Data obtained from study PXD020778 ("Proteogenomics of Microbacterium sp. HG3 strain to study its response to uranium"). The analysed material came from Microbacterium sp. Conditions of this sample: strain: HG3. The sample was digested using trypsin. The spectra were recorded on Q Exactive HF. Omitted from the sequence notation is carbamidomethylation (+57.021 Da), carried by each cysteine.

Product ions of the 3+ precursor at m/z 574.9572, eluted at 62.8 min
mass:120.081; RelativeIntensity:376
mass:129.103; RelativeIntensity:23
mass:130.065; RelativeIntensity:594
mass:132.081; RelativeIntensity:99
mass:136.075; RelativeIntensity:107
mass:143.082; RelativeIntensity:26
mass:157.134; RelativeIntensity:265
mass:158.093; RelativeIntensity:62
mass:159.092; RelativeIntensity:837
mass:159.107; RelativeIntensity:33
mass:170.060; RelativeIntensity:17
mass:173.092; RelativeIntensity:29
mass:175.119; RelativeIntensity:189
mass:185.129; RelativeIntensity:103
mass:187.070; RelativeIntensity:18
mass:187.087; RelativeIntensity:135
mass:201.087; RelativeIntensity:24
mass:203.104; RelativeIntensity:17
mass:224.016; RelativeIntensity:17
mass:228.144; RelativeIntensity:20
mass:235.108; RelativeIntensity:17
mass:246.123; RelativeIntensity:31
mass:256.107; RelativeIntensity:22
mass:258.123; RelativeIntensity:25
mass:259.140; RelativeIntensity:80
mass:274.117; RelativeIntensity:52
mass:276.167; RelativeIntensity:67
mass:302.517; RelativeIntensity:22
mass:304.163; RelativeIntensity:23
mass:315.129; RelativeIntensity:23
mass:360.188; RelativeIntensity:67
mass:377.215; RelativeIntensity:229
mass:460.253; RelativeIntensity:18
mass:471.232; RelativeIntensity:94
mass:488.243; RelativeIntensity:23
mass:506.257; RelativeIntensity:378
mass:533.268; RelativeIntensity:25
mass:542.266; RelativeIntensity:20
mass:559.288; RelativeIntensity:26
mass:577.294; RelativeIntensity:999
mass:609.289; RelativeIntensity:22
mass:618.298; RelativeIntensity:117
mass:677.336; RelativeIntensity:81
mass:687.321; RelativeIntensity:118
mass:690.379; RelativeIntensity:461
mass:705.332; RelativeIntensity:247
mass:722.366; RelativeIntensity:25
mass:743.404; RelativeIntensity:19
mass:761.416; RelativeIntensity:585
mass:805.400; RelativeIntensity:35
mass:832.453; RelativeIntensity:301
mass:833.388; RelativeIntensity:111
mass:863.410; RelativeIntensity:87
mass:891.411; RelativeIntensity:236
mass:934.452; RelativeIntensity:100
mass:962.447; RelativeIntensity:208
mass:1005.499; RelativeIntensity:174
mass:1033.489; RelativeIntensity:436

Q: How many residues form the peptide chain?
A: It contains 15 residues.

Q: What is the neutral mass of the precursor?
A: 1721.850 Da. Working: subtract the proton mass 1.00728 from the m/z, then multiply by 3.

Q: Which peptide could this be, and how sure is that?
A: ARNEFSWAAIAETTR
Match confidence: 0.99

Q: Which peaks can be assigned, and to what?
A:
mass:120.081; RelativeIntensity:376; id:imm F
mass:129.103; RelativeIntensity:23; id:?
mass:130.065; RelativeIntensity:594; id:?
mass:132.081; RelativeIntensity:99; id:?
mass:136.075; RelativeIntensity:107; id:?
mass:143.082; RelativeIntensity:26; id:int(AA)
mass:157.134; RelativeIntensity:265; id:int(AI-CO)
mass:158.093; RelativeIntensity:62; id:y1-NH3
mass:159.092; RelativeIntensity:837; id:imm W
mass:159.107; RelativeIntensity:33; id:?
mass:170.060; RelativeIntensity:17; id:?
mass:173.092; RelativeIntensity:29; id:int(AE-CO)
mass:175.119; RelativeIntensity:189; id:y1
mass:185.129; RelativeIntensity:103; id:int(AI)
mass:187.070; RelativeIntensity:18; id:?
mass:187.087; RelativeIntensity:135; id:?
mass:201.087; RelativeIntensity:24; id:int(AE)
mass:203.104; RelativeIntensity:17; id:int(TT)
mass:224.016; RelativeIntensity:17; id:?
mass:228.144; RelativeIntensity:20; id:b2
mass:235.108; RelativeIntensity:17; id:int(FS)
mass:246.123; RelativeIntensity:31; id:int(SW-CO)
mass:256.107; RelativeIntensity:22; id:int(SW-H2O)
mass:258.123; RelativeIntensity:25; id:int(WA)
mass:259.140; RelativeIntensity:80; id:y2-NH3
mass:274.117; RelativeIntensity:52; id:int(SW)
mass:276.167; RelativeIntensity:67; id:y2
mass:302.517; RelativeIntensity:22; id:?
mass:304.163; RelativeIntensity:23; id:?
mass:315.129; RelativeIntensity:23; id:?
mass:360.188; RelativeIntensity:67; id:y3-NH3
mass:377.215; RelativeIntensity:229; id:y3
mass:460.253; RelativeIntensity:18; id:?
mass:471.232; RelativeIntensity:94; id:b4
mass:488.243; RelativeIntensity:23; id:y4-H2O
mass:506.257; RelativeIntensity:378; id:y4
mass:533.268; RelativeIntensity:25; id:?
mass:542.266; RelativeIntensity:20; id:?
mass:559.288; RelativeIntensity:26; id:y5-H2O
mass:577.294; RelativeIntensity:999; id:y5
mass:609.289; RelativeIntensity:22; id:?
mass:618.298; RelativeIntensity:117; id:b5
mass:677.336; RelativeIntensity:81; id:a6
mass:687.321; RelativeIntensity:118; id:b6-H2O
mass:690.379; RelativeIntensity:461; id:y6
mass:705.332; RelativeIntensity:247; id:b6
mass:722.366; RelativeIntensity:25; id:?
mass:743.404; RelativeIntensity:19; id:y7-H2O
mass:761.416; RelativeIntensity:585; id:y7
mass:805.400; RelativeIntensity:35; id:?
mass:832.453; RelativeIntensity:301; id:y8
mass:833.388; RelativeIntensity:111; id:?
mass:863.410; RelativeIntensity:87; id:?
mass:891.411; RelativeIntensity:236; id:b7
mass:934.452; RelativeIntensity:100; id:a8
mass:962.447; RelativeIntensity:208; id:b8
mass:1005.499; RelativeIntensity:174; id:?
mass:1033.489; RelativeIntensity:436; id:b9

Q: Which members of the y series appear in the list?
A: y1, y2, y3, y4, y5, y6, y7 and y8.

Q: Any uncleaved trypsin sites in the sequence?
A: 1; cleavage was missed after R2.

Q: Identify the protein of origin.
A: D-inositol 3-phosphate glycosyltransferase (glgA, A0AAD3X532, Microbacterium maritypicum), residues 372 to 386.

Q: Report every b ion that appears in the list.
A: b2, b4, b5, b6, b7, b8 and b9.